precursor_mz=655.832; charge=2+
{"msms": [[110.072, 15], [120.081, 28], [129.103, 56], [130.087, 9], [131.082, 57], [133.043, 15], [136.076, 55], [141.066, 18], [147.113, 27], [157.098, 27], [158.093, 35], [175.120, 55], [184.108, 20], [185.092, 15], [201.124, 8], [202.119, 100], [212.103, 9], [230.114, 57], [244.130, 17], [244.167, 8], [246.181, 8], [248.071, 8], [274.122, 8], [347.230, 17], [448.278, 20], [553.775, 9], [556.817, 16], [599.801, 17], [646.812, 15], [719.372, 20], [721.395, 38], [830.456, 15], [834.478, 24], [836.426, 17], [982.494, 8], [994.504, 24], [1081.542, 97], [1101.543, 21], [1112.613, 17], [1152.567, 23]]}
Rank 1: (cam)-TASC(cam)LC(cam)LTTVK
Probability: 0.70
Ions assigned: y_1-18 = 129.103; y_1-17 = 130.087; a_1 = 131.082; C(cam) immonium = 133.043; y_1 = 147.113; int. TV = 201.124; a_2 = 202.119; b_2-18 = 212.103; b_2 = 230.114; y_2 = 246.181; int. SC(cam) = 248.071; int. C(cam)L = 274.122; y_3 = 347.230; y_4 = 448.278; y_6 = 721.395; y_7 = 834.478; y_8 = 994.504; y_9 = 1081.542; y_10 = 1152.567

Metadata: Source organism: Arabidopsis thaliana. The sample: strain: Col-0; extract: anti-FLAG immunoprecipitation of pupylated proteins. Digestion of the proteins employed trypsin. The fragmentation method was HCD, and the measurements were made on Orbitrap Fusion Lumos.